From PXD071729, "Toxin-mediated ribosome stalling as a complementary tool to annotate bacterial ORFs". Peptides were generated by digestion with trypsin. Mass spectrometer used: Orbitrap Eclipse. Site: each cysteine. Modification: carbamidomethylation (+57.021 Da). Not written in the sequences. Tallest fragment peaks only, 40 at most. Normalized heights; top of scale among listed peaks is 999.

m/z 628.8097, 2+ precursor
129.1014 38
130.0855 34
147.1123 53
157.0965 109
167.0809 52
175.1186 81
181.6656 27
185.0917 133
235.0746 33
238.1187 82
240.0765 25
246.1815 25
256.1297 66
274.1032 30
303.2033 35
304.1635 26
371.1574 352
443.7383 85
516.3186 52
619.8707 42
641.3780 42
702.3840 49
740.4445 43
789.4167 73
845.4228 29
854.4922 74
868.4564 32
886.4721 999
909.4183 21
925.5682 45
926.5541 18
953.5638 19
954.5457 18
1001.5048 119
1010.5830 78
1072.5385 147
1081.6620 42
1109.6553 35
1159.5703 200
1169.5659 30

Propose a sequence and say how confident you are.
PSADPSGELVER
Reliability: 99%
Also possible: none close

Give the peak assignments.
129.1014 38 ?
130.0855 34 ?
147.1123 53 ?
157.0965 109 a_2
167.0809 52 b_2-H2O
175.1186 81 y_1
181.6656 27 ?
185.0917 133 b_2
235.0746 33 ?
238.1187 82 b_3-H2O
240.0765 25 ?
246.1815 25 ?
256.1297 66 b_3
274.1032 30 int. SAD
303.2033 35 ?
304.1635 26 y_2
371.1574 352 b_4
443.7383 85 y_8++
516.3186 52 y_4
619.8707 42 ?
641.3780 42 ?
702.3840 49 y_6
740.4445 43 ?
789.4167 73 y_7
845.4228 29 ?
854.4922 74 ?
868.4564 32 y_8-H2O
886.4721 999 y_8
909.4183 21 ?
925.5682 45 ?
926.5541 18 ?
953.5638 19 ?
954.5457 18 ?
1001.5048 119 y_9
1010.5830 78 ?
1072.5385 147 y_10
1081.6620 42 ?
1109.6553 35 ?
1159.5703 200 y_11
1169.5659 30 ?

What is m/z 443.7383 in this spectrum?
That peak, m/z 443.7383, is y_8++: the last 8 residues (PSGELVER), charge 2+.

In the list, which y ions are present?
y1, y2, y4, y6, y7, y8, y9, y10 and y11.